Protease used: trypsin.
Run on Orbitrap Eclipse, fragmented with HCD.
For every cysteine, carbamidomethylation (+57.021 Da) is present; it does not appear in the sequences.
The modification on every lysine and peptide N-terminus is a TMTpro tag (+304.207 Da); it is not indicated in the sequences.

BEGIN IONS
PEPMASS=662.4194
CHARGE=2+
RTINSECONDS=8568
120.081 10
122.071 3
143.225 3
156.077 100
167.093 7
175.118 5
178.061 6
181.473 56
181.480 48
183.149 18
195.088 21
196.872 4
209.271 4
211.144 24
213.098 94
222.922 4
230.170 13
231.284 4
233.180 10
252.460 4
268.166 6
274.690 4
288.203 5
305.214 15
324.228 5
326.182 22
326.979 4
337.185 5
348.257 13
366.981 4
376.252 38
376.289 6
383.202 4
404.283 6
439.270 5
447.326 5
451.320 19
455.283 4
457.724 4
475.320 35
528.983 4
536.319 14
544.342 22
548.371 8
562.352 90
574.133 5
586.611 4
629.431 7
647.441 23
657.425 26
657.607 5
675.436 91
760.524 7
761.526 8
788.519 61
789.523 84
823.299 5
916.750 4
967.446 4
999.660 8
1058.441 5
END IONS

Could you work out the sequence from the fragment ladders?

Neutral precursor mass: 1322.824 Da, from m/z 662.4194 at charge 2+.

y series, C-terminal residue first, counted from water plus a proton (19.018):
y1 156.077: +137.059 = H
y2 213.098: +57.021 = G
y3 326.182: +113.084 = L/I
y4 439.270: +113.088 = L/I
y5 536.319: +97.049 = P
End of the y ladder to MH+: 787.51 = a stretch that the mass alone does not identify

Starting from a proton (1.007), the b series reads from the N-terminus:
b1 376.252: +375.245 = A with the terminal +304.21
b2 475.320: +99.068 = V
b3 562.352: +87.032 = S
b4 675.436: +113.084 = L/I
b5 788.519: +113.083 = L/I

Peptide matched to the spectrum: AVSILPLLGH, computed mass 1322.825 Da. The masses do not tell L from I, so that choice is not read from the ladders.

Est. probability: 0.99
Peak annotations: {"156.077": "y1", "183.149": "int LP-CO", "195.088": "y2-H2O", "211.144": "int LP", "213.098": "y2", "305.214": "tag ion", "324.228": "int ILP", "326.182": "y3", "348.257": "a1", "376.252": "b1", "439.270": "y4", "447.326": "a2", "475.320": "b2", "536.319": "y5", "544.342": "b3-H2O", "562.352": "b3", "647.441": "a4", "657.425": "b4-H2O", "675.436": "b4", "760.524": "a5", "788.519": "b5"}